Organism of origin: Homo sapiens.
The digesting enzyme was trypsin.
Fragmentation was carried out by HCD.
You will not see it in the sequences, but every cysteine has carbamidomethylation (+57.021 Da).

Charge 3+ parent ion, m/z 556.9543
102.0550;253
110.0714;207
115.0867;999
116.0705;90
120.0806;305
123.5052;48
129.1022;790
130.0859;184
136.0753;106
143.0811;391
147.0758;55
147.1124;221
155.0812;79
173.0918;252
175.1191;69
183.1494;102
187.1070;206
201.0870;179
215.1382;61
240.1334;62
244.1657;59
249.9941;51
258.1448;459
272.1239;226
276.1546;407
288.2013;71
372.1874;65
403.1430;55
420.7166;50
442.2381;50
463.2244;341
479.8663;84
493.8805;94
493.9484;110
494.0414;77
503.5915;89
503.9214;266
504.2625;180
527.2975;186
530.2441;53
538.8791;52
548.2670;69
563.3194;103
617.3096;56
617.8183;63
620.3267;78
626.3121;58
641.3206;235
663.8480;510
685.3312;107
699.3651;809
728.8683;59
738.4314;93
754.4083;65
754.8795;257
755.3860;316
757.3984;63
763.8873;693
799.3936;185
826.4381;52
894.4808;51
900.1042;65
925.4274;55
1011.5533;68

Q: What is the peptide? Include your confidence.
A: AAQ[+0.9840]ASDLEKIHLDEK
Certainty: 0.99

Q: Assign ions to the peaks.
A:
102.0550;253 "imm(E)"
110.0714;207 "imm(H)"
115.0867;999 "a2"
116.0705;90 "?"
120.0806;305 "?"
123.5052;48 "?"
129.1022;790 "y1-H2O"
130.0859;184 "y1-NH3"
136.0753;106 "?"
143.0811;391 "b2"
147.0758;55 "?"
147.1124;221 "y1"
155.0812;79 "?"
173.0918;252 "int AQ[+0.9840]-CO"
175.1191;69 "?"
183.1494;102 "?"
187.1070;206 "?"
201.0870;179 "int AQ[+0.9840]"
215.1382;61 "?"
240.1334;62 "?"
244.1657;59 "?"
249.9941;51 "?"
258.1448;459 "y2-H2O"
272.1239;226 "b3"
276.1546;407 "y2"
288.2013;71 "?"
372.1874;65 "?"
403.1430;55 "int Q[+0.9840]ASD"
420.7166;50 "?"
442.2381;50 "?"
463.2244;341 "?"
479.8663;84 "?"
493.8805;94 "?"
493.9484;110 "?"
494.0414;77 "?"
503.5915;89 "?"
503.9214;266 "?"
504.2625;180 "y4"
527.2975;186 "?"
530.2441;53 "?"
538.8791;52 "?"
548.2670;69 "?"
563.3194;103 "?"
617.3096;56 "?"
617.8183;63 "?"
620.3267;78 "y10^2+"
626.3121;58 "?"
641.3206;235 "y5"
663.8480;510 "y11^2+"
685.3312;107 "?"
699.3651;809 "y12^2+"
728.8683;59 "?"
738.4314;93 "?"
754.4083;65 "y6"
754.8795;257 "y13-H2O^2+"
755.3860;316 "y13-H2O^2+ 13C"
757.3984;63 "?"
763.8873;693 "y13^2+"
799.3936;185 "?"
826.4381;52 "?"
894.4808;51 "?"
900.1042;65 "?"
925.4274;55 "?"
1011.5533;68 "y8"